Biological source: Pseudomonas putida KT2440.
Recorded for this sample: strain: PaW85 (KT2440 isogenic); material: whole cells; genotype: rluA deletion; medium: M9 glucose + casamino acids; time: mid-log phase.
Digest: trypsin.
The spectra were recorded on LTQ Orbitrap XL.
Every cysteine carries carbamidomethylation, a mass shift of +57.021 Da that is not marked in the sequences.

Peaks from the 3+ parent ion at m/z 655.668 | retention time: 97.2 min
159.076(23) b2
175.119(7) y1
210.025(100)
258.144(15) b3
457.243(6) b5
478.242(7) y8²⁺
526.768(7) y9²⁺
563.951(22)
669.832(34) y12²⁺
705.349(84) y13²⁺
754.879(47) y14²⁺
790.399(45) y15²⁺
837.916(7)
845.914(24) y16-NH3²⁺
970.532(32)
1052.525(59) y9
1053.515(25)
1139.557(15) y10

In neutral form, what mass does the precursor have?
Multiplying (m/z − 1.00728) by 3 gives a neutral mass of 1963.982 Da.

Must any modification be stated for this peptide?
No.

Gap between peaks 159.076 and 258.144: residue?
Difference 99.068, in line with valine (V) (residue mass 99.068).

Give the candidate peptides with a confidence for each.
#1 TGVQAVAAQSPHGDVMLQR - 99%

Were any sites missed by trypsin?
No missed cleavages.

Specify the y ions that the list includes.
y1, y8, y9, y10, y12, y13, y14 and y15.

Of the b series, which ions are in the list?
b2, b3 and b5.

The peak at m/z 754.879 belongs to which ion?
Peak at m/z 754.879, assigned y14²⁺: the last 14 residues (VAAQSPHGDVMLQR), charge 2+.